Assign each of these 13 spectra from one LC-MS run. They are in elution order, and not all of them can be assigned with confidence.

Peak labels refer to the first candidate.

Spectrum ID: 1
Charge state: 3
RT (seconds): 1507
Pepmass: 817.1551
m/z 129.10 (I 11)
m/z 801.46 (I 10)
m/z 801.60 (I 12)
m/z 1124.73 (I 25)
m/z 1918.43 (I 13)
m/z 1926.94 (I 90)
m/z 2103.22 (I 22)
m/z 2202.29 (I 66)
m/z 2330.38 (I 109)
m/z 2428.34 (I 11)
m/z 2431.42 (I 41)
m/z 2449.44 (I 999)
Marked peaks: 1124.73 (b9), 2103.22 (b18), 2202.29 (b19), 2330.38 (b20), 2449.44 (p)
Candidate peptides:
* KRLRKAKKDAPPMEKPEVVKT (0.60)
Measured neutral mass: 2448.443 Da

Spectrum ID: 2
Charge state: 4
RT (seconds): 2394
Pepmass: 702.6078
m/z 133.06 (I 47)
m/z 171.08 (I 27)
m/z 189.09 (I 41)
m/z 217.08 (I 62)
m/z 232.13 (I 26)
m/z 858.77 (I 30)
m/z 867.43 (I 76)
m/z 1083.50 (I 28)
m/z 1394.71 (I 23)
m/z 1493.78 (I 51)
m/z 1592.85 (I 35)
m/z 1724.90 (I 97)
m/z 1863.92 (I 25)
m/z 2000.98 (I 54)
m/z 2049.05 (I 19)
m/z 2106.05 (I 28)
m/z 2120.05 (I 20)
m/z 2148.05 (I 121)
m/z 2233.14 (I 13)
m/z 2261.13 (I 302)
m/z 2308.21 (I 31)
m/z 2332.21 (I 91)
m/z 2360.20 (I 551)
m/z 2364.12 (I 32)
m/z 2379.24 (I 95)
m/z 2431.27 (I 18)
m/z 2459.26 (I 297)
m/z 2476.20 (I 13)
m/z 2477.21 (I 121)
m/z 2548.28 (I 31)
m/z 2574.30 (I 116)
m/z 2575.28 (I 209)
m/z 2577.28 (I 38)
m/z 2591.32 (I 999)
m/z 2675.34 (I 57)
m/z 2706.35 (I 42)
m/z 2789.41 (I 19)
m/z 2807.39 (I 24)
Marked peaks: 133.06 (y1), 232.13 (y2), 1724.90 (y13), 2308.21 (y18), 2379.24 (y19), 2591.32 (y21), 2706.35 (y22), 217.08 (b2), 1083.50 (b10), 2364.12 (b19), 2477.21 (b20), 2675.34 (b22), 2574.30 (y21-NH3), 189.09 (a2), 2807.39 (p)
Candidate peptides:
* TDPDAPSRKDPKYREWHHFLVVN (0.90)
Measured neutral mass: 2806.402 Da

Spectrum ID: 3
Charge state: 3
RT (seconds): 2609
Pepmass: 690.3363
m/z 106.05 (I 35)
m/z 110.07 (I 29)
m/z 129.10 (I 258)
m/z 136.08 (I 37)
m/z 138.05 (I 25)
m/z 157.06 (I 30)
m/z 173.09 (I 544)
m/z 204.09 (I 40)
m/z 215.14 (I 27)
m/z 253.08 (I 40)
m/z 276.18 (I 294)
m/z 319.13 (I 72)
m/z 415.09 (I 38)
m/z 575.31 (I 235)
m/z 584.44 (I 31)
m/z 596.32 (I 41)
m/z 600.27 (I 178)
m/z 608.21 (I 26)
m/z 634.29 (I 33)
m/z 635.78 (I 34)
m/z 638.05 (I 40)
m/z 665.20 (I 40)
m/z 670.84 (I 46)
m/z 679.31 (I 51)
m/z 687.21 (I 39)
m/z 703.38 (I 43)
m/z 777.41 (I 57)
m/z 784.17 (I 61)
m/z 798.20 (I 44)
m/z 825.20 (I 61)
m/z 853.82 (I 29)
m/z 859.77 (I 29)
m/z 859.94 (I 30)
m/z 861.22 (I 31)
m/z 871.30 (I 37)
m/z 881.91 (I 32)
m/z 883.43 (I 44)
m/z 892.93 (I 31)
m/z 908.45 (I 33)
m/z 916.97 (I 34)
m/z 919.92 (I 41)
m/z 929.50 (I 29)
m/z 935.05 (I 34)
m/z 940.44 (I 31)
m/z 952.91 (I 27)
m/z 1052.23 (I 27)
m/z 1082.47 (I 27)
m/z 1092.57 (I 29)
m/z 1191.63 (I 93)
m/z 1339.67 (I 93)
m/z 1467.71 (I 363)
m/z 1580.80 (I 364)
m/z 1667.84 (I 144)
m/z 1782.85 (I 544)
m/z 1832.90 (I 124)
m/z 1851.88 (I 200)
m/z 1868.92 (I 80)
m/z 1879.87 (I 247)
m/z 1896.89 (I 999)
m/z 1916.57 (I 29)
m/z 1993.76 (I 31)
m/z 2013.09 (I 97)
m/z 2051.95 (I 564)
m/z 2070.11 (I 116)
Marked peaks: 173.09 (y2), 929.50 (b8), 1092.57 (b9), 1191.63 (b10), 596.32 (b10++), 1467.71 (b12), 1580.80 (b13), 1782.85 (b15), 1896.89 (b16), 1832.90 (b16-CH4SO), 1879.87 (b16-NH3), 940.44 (b16-NH3++), 136.08 (imm. Y)
Candidate peptides:
* KSVESRELYVM[Oxidation]EISDNPG (0.90)
Measured neutral mass: 2067.987 Da

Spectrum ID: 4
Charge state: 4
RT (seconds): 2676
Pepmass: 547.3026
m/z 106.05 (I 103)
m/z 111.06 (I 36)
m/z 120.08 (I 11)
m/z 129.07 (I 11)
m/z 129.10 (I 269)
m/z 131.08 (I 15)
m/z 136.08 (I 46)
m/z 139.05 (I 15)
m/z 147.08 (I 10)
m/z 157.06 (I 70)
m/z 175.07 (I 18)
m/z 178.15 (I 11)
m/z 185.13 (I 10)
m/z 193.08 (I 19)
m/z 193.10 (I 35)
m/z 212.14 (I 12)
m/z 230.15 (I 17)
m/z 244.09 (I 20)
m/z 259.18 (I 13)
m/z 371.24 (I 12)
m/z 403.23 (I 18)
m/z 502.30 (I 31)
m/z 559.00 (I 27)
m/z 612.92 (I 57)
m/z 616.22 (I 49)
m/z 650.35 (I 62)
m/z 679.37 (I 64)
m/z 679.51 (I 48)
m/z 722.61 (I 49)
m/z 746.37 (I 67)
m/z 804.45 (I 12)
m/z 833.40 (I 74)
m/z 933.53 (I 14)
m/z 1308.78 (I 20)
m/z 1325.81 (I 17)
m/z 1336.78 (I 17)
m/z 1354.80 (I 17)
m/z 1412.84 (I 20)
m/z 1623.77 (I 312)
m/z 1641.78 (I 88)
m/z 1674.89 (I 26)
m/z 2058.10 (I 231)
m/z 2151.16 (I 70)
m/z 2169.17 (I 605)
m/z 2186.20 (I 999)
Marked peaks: 403.23 (y3), 502.30 (y4), 746.37 (y6), 833.40 (y7), 1674.89 (y14), 2058.10 (y18), 1336.78 (b12-NH3), 2186.20 (p)
Candidate peptides:
* KAAIQALRKMELSDEVREV (0.90)
Measured neutral mass: 2185.181 Da

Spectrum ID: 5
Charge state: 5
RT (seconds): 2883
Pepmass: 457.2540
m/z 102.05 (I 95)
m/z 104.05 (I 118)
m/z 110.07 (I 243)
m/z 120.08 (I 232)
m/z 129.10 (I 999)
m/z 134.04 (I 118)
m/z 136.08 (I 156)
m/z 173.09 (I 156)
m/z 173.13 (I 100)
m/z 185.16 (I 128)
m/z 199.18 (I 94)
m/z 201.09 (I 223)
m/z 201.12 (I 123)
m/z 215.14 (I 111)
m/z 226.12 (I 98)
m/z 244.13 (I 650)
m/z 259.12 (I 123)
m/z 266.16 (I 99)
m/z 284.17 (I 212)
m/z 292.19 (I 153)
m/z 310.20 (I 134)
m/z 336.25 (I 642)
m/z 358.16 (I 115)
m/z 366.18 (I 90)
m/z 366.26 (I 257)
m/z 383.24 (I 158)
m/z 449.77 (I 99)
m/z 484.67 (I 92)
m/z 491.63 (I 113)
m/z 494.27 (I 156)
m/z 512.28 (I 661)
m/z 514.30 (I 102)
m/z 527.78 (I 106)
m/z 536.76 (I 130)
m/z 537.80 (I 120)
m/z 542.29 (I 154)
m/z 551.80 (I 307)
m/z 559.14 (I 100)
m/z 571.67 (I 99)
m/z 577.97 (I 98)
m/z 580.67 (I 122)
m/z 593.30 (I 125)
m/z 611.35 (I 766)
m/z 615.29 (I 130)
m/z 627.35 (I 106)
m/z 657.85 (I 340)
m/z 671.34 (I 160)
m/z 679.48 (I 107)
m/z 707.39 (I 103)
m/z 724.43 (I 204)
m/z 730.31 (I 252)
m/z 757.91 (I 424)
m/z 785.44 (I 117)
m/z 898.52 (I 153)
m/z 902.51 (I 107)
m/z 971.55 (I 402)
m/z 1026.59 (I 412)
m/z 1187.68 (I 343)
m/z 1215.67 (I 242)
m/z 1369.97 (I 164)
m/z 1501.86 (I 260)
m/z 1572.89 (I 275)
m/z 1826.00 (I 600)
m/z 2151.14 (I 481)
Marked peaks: 244.13 (y2), 615.29 (y5), 730.31 (y6), 536.76 (y9++), 593.30 (y10++), 671.34 (y12++), 358.16 (b3), 226.12 (y2-H2O), 2151.14 (y19-H2O), 215.14 (a2), 102.05 (imm. E), 110.07 (imm. H), 120.08 (imm. F)
Candidate peptides:
* LEDTKLIKGVIVDKDFSHPQ (0.90)
Measured neutral mass: 2281.234 Da
Probable second peptide in the scan: AENKKSLLSMLVEVHK, 4+, precursor 457.26. Ions: 201.09 (b2), 284.17 (y2), 383.24 (y3), 512.28 (y4), 611.35 (y5), 724.43 (y6), 971.55 (b9), 1215.67 (b11)

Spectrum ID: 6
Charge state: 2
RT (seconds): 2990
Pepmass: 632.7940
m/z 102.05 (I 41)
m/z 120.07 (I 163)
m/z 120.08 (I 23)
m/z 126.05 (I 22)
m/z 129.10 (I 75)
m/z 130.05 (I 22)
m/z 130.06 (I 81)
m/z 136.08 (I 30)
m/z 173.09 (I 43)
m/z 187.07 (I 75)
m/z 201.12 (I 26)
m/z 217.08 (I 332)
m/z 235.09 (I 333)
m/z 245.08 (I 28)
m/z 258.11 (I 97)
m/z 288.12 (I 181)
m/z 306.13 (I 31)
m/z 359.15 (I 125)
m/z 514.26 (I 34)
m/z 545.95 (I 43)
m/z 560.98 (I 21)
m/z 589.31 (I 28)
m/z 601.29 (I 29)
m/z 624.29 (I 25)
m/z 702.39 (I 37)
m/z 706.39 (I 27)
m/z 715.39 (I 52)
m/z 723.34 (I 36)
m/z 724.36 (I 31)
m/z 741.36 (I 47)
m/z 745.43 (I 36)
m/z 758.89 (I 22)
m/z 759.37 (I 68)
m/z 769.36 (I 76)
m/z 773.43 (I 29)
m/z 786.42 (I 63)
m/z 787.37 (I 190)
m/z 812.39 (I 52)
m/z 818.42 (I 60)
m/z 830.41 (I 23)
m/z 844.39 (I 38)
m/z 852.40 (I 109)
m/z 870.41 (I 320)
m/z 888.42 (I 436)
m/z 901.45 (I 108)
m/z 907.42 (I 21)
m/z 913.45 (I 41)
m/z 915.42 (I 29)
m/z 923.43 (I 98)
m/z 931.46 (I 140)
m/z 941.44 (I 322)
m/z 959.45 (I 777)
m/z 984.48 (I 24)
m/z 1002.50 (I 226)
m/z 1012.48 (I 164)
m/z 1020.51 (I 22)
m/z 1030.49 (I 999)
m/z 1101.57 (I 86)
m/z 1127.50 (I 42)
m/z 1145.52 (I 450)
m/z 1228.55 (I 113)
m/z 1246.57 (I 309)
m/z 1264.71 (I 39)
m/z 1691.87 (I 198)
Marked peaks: 120.07 (y1), 235.09 (y2), 306.13 (y3), 907.42 (y8), 1020.51 (y9), 245.08 (b2), 514.26 (b4), 601.29 (b5), 787.37 (b6), 888.42 (b7), 959.45 (b8), 1030.49 (b9), 1145.52 (b10), 288.12 (y3-H2O), 359.15 (y4-H2O), 1002.50 (y9-H2O), 769.36 (b6-H2O), 870.41 (b7-H2O), 941.44 (b8-H2O), 1012.48 (b9-H2O), 1127.50 (b10-H2O), 102.05 (a1), 217.08 (a2), 931.46 (a8), 173.09 (internal TA), 187.07 (internal AD), 258.11 (internal AAD)
Candidate peptides:
* EDLRSWTAADT (0.99)
Measured neutral mass: 1263.573 Da

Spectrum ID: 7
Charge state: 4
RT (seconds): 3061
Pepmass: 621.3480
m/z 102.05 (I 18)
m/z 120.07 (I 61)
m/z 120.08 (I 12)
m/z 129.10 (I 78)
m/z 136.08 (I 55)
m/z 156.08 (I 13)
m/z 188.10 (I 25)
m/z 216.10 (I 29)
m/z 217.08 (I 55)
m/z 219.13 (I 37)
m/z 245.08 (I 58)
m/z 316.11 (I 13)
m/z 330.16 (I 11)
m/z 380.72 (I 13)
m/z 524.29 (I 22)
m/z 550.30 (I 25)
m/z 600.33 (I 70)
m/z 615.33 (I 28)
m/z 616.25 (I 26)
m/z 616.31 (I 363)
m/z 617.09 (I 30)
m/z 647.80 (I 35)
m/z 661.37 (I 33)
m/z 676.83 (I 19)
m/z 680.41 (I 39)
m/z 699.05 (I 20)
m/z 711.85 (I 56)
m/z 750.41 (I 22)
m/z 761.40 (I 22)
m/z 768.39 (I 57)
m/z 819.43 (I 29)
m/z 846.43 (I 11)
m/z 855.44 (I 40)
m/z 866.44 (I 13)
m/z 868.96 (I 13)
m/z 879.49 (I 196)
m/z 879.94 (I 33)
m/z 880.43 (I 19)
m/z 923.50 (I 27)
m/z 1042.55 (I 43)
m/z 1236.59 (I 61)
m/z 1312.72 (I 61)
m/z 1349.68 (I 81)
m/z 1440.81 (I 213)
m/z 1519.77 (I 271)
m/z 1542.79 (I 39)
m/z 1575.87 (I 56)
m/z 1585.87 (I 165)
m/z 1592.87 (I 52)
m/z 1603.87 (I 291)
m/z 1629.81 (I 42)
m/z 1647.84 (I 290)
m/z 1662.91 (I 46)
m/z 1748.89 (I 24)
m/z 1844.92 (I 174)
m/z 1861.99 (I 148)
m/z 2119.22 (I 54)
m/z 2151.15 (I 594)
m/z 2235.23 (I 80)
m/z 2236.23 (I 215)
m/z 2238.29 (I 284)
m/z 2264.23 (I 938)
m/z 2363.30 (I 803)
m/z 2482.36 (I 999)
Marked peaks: 120.07 (y1), 879.49 (y8), 1042.55 (y9), 680.41 (y18+++), 2238.29 (y20), 245.08 (b2), 316.11 (b3), 600.33 (b11++), 1312.72 (b12), 1440.81 (b13), 1603.87 (b14), 2363.30 (b21), 102.05 (y1-H2O), 1585.87 (b14-H2O), 217.08 (a2), 1575.87 (a14), 617.09 (p-NH3++++), 2482.36 (p), 136.08 (imm. Y)
Candidate peptides:
* DEAQSKRGILTLKYPIEHGIIT (0.90)
Measured neutral mass: 2481.363 Da

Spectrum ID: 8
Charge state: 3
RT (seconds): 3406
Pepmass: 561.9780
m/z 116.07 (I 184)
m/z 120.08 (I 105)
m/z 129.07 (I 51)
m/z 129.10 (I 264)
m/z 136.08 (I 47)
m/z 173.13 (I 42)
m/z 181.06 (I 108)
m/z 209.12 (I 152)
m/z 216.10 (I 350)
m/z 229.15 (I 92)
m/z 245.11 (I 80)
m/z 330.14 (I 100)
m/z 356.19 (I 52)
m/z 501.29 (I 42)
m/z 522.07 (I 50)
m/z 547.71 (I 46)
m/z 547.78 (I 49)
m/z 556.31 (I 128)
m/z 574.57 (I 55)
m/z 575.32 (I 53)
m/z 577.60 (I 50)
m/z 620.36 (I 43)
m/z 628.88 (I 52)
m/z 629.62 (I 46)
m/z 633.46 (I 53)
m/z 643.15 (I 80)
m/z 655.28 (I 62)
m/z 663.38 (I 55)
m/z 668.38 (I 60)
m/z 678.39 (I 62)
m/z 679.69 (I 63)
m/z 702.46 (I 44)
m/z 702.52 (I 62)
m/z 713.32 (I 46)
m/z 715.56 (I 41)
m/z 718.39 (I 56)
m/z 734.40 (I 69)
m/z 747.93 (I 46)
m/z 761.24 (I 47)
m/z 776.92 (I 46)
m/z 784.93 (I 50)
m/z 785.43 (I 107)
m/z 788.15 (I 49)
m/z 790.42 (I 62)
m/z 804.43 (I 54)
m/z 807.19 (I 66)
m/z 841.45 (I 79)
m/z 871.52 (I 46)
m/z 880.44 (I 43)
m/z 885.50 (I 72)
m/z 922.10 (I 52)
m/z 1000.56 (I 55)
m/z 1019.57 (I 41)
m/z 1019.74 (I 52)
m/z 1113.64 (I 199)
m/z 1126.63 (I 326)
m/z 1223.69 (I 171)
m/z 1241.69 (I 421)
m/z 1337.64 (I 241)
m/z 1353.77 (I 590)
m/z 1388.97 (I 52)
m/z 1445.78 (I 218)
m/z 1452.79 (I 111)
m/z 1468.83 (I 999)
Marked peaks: 116.07 (y1), 229.15 (y2), 871.52 (y7), 1000.56 (y8), 1113.64 (y9), 1241.69 (y10), 1468.83 (y12), 216.10 (b2), 330.14 (b3), 784.93 (b13++), 1223.69 (y10-H2O), 556.31 (p-NH3+++), 356.19 (internal QNL)
Candidate peptides:
* SQNLQLENLRMKLP (0.98)
Measured neutral mass: 1682.912 Da

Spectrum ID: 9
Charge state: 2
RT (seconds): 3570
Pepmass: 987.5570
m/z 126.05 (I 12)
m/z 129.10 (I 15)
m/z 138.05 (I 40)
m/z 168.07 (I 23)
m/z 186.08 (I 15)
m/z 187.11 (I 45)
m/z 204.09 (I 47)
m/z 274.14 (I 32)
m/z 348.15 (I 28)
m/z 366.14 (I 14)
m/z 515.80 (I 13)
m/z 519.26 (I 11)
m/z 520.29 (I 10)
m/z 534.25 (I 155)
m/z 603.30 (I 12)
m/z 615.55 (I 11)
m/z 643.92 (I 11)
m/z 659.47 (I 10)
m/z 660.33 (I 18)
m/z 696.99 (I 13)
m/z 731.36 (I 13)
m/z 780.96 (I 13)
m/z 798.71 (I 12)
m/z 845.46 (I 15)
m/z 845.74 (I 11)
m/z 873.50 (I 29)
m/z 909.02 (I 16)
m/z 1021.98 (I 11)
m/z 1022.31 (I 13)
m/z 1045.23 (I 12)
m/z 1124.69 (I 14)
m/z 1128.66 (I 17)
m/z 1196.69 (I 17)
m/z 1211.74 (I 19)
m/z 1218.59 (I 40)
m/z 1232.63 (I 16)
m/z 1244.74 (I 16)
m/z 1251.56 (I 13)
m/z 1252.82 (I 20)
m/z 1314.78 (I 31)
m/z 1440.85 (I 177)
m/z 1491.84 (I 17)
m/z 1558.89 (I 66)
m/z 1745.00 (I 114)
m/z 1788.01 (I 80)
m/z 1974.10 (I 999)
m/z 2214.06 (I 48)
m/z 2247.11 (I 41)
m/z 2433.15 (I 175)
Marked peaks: 187.11 (y2), 274.14 (y3), 534.25 (y5), 1314.78 (y13), 1745.00 (y17), 660.33 (b7), 731.36 (b8), 1440.85 (b15), 1788.01 (b18), 1974.10 (p), 348.15 (internal PYS)
Candidate peptides:
* ASAPGYLAIAKKVAVPYSPA (0.90)
Measured neutral mass: 1973.099 Da

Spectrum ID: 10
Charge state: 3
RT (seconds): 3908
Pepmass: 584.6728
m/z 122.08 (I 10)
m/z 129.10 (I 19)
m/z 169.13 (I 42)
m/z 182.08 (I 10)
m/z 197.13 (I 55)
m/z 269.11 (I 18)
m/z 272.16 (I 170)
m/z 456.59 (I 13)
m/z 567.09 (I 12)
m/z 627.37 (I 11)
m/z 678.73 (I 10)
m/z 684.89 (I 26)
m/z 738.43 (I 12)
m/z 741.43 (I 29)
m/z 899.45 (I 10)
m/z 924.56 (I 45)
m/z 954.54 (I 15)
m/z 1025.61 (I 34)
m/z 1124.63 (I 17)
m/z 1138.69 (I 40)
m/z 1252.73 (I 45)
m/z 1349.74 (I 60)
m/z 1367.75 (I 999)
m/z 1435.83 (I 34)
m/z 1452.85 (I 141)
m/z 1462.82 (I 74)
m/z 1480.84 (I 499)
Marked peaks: 272.16 (y3), 924.56 (b8), 1025.61 (b9), 1138.69 (b10), 1252.73 (b11), 1367.75 (b12), 1480.84 (b13), 1462.82 (b13-H2O), 1452.85 (a13), 169.13 (internal PV-CO), 197.13 (internal PV)
Candidate peptides:
* DKGILRQITINDLPVG (0.45)
* DKGILRQITLNDLPVG (0.45)
The sequence fits with Ile and with Leu.
Measured neutral mass: 1750.997 Da

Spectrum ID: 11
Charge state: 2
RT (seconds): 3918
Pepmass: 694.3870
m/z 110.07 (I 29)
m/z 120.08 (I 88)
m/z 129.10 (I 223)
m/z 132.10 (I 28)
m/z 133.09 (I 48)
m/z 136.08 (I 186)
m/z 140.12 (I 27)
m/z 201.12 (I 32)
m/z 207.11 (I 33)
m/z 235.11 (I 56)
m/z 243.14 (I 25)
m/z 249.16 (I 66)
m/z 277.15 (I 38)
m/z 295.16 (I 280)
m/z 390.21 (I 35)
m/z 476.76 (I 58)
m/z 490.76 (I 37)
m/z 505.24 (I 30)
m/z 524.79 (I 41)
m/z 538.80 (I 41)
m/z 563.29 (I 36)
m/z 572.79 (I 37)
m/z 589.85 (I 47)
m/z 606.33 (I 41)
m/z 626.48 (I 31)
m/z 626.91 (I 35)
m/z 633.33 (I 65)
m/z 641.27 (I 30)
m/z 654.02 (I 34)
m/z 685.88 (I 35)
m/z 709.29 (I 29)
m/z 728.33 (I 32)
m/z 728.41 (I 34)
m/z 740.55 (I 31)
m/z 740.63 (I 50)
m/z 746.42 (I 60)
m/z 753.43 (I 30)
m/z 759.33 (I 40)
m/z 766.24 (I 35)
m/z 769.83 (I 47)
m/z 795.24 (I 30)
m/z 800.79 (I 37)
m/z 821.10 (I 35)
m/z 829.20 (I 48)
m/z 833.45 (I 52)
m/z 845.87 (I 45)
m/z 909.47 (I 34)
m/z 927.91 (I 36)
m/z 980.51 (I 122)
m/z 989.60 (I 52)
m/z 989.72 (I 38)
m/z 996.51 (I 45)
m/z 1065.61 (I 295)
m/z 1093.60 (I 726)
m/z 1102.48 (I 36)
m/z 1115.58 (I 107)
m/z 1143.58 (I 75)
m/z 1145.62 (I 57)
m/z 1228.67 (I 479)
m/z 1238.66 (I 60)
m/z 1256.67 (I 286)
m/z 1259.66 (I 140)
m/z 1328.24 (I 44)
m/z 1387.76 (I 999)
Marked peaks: 132.10 (y1), 295.16 (y2), 1145.62 (y9), 1259.66 (y10), 243.14 (b2), 390.21 (b3), 505.24 (b4), 633.33 (b5), 746.42 (b6), 833.45 (b7), 980.51 (b8), 490.76 (b8++), 1093.60 (b9), 1256.67 (b10), 277.15 (y2-H2O), 728.41 (b6-H2O), 1238.66 (b10-H2O), 1065.61 (a9), 1228.67 (a10), 685.88 (p-NH3++), 1387.76 (p), 120.08 (imm. F), 136.08 (imm. Y)
Candidate peptides:
* KNFDKLSFLYL (0.99)
Measured neutral mass: 1386.759 Da

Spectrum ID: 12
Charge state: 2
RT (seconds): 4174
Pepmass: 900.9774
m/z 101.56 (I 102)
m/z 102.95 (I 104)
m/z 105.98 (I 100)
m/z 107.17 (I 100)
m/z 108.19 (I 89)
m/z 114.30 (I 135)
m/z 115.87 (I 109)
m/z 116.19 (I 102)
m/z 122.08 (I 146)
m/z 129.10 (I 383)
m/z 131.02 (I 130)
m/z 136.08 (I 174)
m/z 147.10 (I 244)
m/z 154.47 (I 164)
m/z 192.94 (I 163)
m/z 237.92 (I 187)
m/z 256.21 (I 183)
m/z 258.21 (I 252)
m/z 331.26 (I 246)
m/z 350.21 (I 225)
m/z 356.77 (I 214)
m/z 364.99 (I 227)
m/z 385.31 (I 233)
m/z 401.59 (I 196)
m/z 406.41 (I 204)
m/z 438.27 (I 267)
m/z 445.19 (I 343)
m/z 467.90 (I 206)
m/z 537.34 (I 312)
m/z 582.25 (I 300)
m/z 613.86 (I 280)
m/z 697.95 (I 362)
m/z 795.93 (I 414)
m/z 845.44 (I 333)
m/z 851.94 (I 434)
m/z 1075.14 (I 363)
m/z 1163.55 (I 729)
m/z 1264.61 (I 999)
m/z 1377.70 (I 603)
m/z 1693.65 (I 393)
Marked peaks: 445.19 (y4), 582.25 (y5), 1163.55 (y10), 1264.61 (y11), 1377.70 (y12), 537.34 (b5), 438.27 (internal PQVI)
Candidate peptides:
* VPQVITPEEIIHPDVD (0.90)
Measured neutral mass: 1799.940 Da

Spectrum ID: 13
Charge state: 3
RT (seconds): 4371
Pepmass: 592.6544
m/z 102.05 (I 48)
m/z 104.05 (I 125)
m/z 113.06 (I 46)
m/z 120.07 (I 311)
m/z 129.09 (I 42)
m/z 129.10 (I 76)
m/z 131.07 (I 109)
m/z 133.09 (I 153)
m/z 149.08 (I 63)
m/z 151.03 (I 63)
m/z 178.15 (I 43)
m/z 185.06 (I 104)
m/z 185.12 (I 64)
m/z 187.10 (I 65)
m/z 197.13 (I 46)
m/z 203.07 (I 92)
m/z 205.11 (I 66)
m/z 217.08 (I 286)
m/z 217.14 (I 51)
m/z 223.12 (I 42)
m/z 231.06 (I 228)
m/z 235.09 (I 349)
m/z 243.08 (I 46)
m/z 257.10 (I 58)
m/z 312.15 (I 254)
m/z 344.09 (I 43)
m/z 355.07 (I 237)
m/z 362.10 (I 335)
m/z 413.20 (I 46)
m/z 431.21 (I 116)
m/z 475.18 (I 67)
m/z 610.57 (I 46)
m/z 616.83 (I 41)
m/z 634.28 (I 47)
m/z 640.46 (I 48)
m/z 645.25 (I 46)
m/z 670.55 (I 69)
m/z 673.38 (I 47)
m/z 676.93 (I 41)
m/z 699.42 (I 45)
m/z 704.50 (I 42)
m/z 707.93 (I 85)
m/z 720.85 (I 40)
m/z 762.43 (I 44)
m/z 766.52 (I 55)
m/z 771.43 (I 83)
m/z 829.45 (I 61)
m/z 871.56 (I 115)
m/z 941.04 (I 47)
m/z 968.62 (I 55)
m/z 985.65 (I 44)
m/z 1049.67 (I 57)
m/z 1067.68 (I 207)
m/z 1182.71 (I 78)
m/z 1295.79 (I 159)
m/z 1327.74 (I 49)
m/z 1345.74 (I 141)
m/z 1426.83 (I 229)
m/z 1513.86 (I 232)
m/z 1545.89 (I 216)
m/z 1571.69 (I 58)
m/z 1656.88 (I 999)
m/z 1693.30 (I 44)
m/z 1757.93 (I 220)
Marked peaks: 120.07 (y1), 235.09 (y2), 431.21 (y4), 707.93 (y13++), 1545.89 (y14), 231.06 (b2), 362.10 (b3), 475.18 (b4), 616.83 (b11++), 1345.74 (b12), 673.38 (b12++), 771.43 (b14++), 1656.88 (b15), 102.05 (y1-H2O), 217.08 (y2-H2O), 413.20 (y4-H2O), 344.09 (b3-H2O), 645.25 (b6-H2O), 762.43 (b14-H2O++), 203.07 (a2), 197.13 (internal PV), 312.15 (internal PVD), 104.05 (imm. M)
Candidate peptides:
* DDMISTLKKISIPVDT (0.90)
Measured neutral mass: 1774.941 Da

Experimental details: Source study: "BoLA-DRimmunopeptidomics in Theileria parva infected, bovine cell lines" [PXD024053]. The origin of the sample is Bos taurus. The samples were not digested with a protease.